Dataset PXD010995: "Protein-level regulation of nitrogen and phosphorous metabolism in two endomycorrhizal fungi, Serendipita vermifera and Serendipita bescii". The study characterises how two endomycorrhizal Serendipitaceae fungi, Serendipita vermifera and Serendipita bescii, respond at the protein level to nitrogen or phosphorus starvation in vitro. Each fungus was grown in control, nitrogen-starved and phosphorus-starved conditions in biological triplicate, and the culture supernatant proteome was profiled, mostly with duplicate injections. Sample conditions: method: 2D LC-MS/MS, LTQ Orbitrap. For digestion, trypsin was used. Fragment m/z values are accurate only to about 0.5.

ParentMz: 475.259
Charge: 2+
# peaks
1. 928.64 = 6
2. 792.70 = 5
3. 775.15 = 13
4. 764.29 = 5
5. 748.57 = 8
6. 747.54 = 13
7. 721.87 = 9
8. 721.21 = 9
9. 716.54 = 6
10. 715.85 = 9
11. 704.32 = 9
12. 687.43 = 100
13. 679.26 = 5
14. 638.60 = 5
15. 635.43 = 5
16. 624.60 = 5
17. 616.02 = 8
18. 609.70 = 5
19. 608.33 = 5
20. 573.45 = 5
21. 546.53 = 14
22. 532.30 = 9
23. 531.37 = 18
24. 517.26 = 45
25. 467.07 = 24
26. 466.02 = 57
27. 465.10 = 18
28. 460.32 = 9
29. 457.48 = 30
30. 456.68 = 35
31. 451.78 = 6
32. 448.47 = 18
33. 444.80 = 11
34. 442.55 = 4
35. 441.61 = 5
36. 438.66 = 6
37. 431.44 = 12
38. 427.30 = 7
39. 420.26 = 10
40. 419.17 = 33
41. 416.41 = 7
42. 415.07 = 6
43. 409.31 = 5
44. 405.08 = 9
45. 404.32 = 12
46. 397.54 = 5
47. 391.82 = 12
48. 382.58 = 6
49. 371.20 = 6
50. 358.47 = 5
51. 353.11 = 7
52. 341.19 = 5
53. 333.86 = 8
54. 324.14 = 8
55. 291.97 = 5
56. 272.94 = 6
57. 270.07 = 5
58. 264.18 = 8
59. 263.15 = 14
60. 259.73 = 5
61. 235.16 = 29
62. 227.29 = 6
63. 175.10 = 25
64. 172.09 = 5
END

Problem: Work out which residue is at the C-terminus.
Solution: R = arginine.

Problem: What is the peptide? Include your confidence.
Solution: YVAVLNDR 0.98

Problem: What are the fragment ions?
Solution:
175.10: y1
404.32: y3
517.26: y4
687.43: y6
263.15: b2
235.16: a2
466.02: precursor-H2O(2+)

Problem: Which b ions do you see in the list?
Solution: b2.

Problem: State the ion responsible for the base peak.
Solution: The ion y6 accounts for m/z 687.43: the last 6 residues (AVLNDR), charge 1+.